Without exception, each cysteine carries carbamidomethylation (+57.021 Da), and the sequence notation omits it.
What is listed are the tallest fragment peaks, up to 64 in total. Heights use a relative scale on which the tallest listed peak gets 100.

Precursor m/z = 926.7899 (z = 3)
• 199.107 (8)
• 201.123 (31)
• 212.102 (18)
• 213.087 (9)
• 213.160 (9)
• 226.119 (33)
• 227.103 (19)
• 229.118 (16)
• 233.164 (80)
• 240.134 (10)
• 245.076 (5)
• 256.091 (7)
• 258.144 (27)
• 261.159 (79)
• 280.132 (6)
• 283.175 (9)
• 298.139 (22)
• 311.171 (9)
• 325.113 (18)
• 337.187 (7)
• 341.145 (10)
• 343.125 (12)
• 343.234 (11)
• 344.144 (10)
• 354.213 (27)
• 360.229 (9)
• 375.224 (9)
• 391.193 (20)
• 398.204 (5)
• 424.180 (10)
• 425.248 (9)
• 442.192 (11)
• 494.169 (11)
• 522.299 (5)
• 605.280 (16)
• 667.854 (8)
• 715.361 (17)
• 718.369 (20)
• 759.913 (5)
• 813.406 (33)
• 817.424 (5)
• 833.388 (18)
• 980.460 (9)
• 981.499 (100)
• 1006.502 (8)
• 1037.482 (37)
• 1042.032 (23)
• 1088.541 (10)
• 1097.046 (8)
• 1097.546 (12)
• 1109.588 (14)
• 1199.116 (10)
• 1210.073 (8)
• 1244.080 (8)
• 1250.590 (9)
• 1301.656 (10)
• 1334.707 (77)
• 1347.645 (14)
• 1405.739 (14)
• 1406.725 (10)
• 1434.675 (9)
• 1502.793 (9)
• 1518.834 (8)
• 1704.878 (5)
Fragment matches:
y9 981.499
a2 233.164
b2 261.159
y12 1334.707
y7 813.406
PQ internal 226.119
VE-CO internal 201.123
PQK internal 354.213
y3 391.193
VE internal 229.118
y13 1405.739
y10 1109.588
CFAD internal 494.169
VED internal 344.144
b3 360.229
y22-H2O(2+) 1250.590
APQK internal 425.248
LV internal 213.160
y21(2+) 1210.073
y18(2+) 1006.502
y14 1518.834
y12(2+) 667.854
PQKPA internal 522.299
y7-H2O(2+) 398.204
y14(2+) 759.913
y15(2+) 817.424
ED internal 245.076
y16 1704.878
Interpretation: FLVEDYCFADLAPQKPAPPLDTDR
Reliability: 0.99
Modifications: only the fixed ones; Formula: C126H188N30O39S; Calculated mass: 2777.3371 Da; Precursor error: +3.9 ppm; Matched intensity: 58%; Bond coverage: 12 of 23; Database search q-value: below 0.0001; Measured neutral mass: 2777.348 Da

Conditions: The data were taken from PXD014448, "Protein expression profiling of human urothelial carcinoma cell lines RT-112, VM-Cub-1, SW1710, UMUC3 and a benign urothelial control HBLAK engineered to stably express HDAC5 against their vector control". Species sampled: Homo sapiens. Sample conditions: strain: UM-UC-3; material: cultured cells; genotype: empty vector control; health: urothelial carcinoma; medium: DMEM GlutaMAX with 10% fetal calf serum. Digestion: trypsin. MS2 spectra: HCD, acquired on Q Exactive.